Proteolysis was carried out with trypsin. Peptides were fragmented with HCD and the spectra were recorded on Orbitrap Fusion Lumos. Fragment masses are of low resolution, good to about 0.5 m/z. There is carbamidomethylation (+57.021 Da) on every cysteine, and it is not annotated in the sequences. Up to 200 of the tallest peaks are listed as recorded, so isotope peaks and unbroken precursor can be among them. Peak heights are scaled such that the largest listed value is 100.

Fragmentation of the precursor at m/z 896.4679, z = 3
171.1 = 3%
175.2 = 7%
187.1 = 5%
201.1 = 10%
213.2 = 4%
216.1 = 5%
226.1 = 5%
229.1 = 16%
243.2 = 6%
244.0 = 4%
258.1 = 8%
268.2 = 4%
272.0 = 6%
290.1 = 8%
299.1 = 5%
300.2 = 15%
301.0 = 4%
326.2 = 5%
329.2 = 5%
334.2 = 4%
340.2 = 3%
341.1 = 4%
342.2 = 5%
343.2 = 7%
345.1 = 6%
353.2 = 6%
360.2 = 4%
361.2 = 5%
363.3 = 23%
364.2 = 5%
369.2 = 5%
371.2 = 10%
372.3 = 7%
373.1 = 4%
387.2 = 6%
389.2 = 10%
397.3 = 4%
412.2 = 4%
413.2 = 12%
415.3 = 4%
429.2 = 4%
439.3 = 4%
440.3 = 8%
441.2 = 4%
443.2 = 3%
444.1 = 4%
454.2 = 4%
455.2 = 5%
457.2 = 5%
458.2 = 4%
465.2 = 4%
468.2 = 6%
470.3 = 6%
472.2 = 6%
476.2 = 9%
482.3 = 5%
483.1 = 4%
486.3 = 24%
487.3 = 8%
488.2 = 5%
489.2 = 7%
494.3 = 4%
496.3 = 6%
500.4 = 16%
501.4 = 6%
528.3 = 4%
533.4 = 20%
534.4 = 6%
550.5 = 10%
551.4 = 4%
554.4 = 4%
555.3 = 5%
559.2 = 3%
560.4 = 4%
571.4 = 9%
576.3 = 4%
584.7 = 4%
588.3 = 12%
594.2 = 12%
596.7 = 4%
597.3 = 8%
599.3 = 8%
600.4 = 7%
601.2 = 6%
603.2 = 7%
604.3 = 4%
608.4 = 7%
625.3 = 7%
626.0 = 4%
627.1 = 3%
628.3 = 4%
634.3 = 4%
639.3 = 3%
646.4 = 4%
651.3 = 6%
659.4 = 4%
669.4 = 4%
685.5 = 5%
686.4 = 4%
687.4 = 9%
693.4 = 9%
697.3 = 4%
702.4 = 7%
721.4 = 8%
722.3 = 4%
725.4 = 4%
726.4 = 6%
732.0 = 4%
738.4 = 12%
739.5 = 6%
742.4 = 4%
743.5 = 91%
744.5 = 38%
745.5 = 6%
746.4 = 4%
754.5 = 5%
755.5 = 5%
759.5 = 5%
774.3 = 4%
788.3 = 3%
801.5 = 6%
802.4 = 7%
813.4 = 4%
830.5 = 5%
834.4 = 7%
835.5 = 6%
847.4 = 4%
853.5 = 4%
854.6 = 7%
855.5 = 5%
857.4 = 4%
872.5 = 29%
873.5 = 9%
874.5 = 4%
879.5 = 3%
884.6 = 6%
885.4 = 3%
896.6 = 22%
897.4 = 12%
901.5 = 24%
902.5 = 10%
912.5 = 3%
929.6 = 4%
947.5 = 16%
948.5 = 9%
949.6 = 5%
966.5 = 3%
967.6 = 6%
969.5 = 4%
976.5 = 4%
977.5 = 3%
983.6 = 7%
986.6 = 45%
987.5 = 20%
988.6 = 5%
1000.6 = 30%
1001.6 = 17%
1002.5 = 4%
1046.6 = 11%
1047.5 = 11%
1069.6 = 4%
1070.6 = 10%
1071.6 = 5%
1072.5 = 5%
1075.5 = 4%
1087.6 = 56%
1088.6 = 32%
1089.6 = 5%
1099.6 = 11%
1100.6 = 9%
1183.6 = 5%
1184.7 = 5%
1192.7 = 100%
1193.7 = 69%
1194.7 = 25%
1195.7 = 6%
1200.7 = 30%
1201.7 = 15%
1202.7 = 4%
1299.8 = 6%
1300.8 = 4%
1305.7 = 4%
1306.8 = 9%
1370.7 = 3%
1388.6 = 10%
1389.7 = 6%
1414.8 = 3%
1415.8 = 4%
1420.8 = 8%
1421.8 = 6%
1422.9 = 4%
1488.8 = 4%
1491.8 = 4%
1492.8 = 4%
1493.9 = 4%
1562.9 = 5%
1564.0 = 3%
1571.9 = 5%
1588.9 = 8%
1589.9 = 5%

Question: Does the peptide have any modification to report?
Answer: None.

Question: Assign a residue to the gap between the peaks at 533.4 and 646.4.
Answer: Spacing 113.0 -> leucine or isoleucine (L/I), residue mass 113.1.

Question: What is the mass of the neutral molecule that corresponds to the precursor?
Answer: The calculation (m/z − 1.00728) × 3 returns 2686.382 Da.

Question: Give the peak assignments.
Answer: 175.2 = y1 +R, 363.3 = y3 +TS, 476.2 = y4 +I, 533.4 = y5 +G, 646.4 = y6 +I, 743.5 = y7 +P, 872.5 = y8 +E, 986.6 = y9 +N, 1087.6 = y10 +T, 1200.7 = y11 +L, 1299.8 = y12 +V, 1414.8 = y13 +D, 1588.9 = y15 +SS, 171.1 = b2 +VA, 299.1 = b3 +Q, 413.2 = b4 +N, 625.3 = b6 +PD, 738.4 = b7 +L, 901.5 = b8 +Y, 1000.6 = b9 +V, 1099.6 = b10 +V, 550.5 = b10(2+), 1388.6 = b13 +SSD, 1070.6 = y10-17, 597.3 = a6, 364.2 = y3 iso1, 534.4 = y5 iso1, 739.5 = b7 iso1, 873.5 = y8 iso1, 902.5 = b8 iso1, 987.5 = y9 iso1, 1001.6 = b9 iso1, 1088.6 = y10 iso1, 1100.6 = b10 iso1, 1201.7 = y11 iso1, 1300.8 = y12 iso1, 1389.7 = b13 iso1, 1415.8 = y13 iso1, 1589.9 = y15 iso1

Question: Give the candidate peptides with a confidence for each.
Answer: VAQNPDLYVVSSDVLTNEPIGITSR (confidence 99%)

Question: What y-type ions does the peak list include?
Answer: y1, y3, y4, y5, y6, y7, y8, y9, y10, y11, y12, y13 and y15.